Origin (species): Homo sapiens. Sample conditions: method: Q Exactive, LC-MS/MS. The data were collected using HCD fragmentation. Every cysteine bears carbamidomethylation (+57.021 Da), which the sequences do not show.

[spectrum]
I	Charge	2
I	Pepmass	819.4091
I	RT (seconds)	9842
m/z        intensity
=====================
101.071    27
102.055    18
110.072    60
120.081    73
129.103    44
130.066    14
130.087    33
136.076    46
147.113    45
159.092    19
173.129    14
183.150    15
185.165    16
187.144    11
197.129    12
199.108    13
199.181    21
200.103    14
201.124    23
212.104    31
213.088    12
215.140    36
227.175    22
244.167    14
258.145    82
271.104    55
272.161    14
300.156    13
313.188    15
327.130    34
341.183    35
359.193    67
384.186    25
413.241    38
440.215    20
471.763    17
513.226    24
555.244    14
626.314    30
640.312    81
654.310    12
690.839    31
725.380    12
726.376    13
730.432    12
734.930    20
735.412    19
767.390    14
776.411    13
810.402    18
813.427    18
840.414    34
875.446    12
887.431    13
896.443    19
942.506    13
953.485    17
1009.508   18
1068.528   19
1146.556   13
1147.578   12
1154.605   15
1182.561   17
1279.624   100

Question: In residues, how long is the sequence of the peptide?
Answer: A total of 15 residues.

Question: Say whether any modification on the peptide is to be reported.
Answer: Modifications to report: none.

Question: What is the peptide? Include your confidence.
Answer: SGLTPNDIDVIELHD
Conf.: secure, 99%

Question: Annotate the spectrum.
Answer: imm E 102.055, imm H 110.072, internal-LT-CO 187.144, internal-LT-H2O 197.129, internal-TP 199.108, internal-PN 212.104, internal-LT 215.140, b3 258.145, y2 271.104, internal-GLT 272.161, internal-PND 327.130, b4-H2O 341.183, b4 359.193, y3 384.186, internal-PNDI 440.215, y4 513.226, internal-PNDID 555.244, y5 626.314, y11 2+ 640.312, internal-PNDIDV 654.310, y12 2+ 690.839, y6 725.380, y14-NH3 2+ 767.390, p-H2O 2+ 810.402, y7 840.414, y8 953.485, y9 1068.528, y10 1182.561, y11 1279.624